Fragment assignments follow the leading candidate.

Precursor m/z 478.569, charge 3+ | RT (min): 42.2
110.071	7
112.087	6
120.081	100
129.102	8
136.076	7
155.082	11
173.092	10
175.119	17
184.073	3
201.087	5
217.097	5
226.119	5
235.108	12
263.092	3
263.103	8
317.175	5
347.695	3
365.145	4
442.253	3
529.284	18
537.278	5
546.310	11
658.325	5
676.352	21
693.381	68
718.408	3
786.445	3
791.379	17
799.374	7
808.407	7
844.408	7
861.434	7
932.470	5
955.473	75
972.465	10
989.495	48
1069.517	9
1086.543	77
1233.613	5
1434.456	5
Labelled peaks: 175.12 y1, 546.31 y4, 861.43 y6, 932.47 y7, 989.50 y8, 1086.54 y9, 1233.61 y10, 201.09 b2, 529.28 y4-NH3, 658.33 y5-NH3, 844.41 y6-NH3, 972.47 y8-NH3, 1069.52 y9-NH3, 173.09 a2, 155.08 int(PG), 226.12 int(PGA), 112.09 R-NH3 immonium, 120.08 F immonium
Putative IDs:
1) EAFPGAWENRTR (99%)
PTMs: none | Theoretical neutral mass: 1432.6848 Da | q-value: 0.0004 | From protein: Apolipoprotein B receptor (APOBR, Q0VD83) | Location: 618-629 | Organism: Homo sapiens | Order taken from the database: E1-A2, W7-E8, N9-T11

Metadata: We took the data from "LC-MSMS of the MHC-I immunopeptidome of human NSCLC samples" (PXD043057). The sample was prepared from Homo sapiens. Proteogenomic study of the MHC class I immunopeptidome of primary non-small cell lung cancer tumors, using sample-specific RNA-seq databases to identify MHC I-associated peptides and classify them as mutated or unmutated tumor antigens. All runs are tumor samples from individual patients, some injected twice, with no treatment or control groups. Conditions of this sample: material: lung tumor tissue; clinical group: non-small cell lung carcinoma; extract: MHC class I immunoprecipitation (W6/32), eluted peptides. Keep in mind that nobody digested this sample with a protease before measuring it. The instrument in this experiment was orbitrap.